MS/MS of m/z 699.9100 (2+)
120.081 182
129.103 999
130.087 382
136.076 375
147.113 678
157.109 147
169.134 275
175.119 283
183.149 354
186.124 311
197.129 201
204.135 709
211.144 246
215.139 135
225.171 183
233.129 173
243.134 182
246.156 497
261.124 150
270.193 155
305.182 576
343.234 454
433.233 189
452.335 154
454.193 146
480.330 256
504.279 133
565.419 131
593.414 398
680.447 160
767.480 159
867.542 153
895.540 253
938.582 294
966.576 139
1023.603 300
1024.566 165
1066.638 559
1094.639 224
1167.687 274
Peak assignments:
- y1, 147.11
- y2, 204.14
- y3, 305.18
- y6, 504.28
- b2, 270.19
- b4, 480.33
- b5, 593.41
- b6, 680.45
- b7, 767.48
- b8, 895.54
- b9, 966.58
- b10, 1023.60
- b11, 1094.64
- y1-H2O, 129.10
- y1-NH3, 130.09
- y2-H2O, 186.12
- a4, 452.34
- a5, 565.42
- a8, 867.54
- a9, 938.58
- a11, 1066.64
- LP-CO internal, 183.15
- LP internal, 211.14
Likeliest peptide: RLPILSSQAGATGK
How sure: 0.99
Other contenders: none in contention
PTMs: none | Precursor mass error: +4.6 ppm | Explained intensity: 66% | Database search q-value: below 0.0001 | Source protein: Calcineurin-binding protein cabin-1 (CABIN1, Q9Y6J0) | Measured neutral mass: 1397.805 Da

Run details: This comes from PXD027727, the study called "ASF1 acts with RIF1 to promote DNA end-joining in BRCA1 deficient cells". Sampled organism(s): Homo sapiens. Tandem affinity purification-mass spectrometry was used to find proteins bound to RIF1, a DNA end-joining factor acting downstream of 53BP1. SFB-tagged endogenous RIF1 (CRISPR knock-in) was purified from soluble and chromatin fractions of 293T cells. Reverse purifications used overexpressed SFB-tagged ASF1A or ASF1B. Recorded for this sample: strain: HEK293T; material: cells; genotype: overexpression of SFB-tagged ASF1A; treatment: bait: SFB-ASF1A; extract: tandem affinity purification. The protease here was trypsin. Precursors were fragmented using HCD; instrument: Q Exactive HF.